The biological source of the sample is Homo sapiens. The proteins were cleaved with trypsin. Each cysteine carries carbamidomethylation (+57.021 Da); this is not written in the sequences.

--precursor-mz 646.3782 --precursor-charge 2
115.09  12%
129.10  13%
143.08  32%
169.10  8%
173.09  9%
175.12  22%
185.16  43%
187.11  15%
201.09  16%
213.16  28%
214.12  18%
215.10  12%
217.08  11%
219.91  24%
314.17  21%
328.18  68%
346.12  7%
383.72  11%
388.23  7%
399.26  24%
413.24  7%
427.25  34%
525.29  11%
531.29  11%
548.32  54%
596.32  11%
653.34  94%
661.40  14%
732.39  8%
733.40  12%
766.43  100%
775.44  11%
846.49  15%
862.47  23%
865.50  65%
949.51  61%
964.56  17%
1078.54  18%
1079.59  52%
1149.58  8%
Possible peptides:
1. LVN[Deamidated]VVLGAHNVR	confident, 99%
Modified residues: deamidation on N3 | Chemical formula: C57H98N18O16 | Theoretical neutral mass: 1290.7408 Da | Mass error: +0.8 ppm | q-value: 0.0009 | Protein: Myeloblastin (PRTN3, P24158) | Position in protein: 80-91 | Measured neutral mass: 1290.742 Da | Order taken from the database: L1-V2, N10-V11
Ions assigned:
175.12  y1
185.16  a2
187.11  int. VN[Deamidated]-CO
213.16  b2
214.12  int. NV
215.10  int. VN[Deamidated]
314.17  int. VN[Deamidated]V
328.18  b3
383.72  y7++
388.23  y3
399.26  a4
413.24  int. VN[Deamidated]VV
427.25  b4
525.29  y4
596.32  y5
653.34  y6
766.43  y7
865.50  y8
964.56  y9
1079.59  y10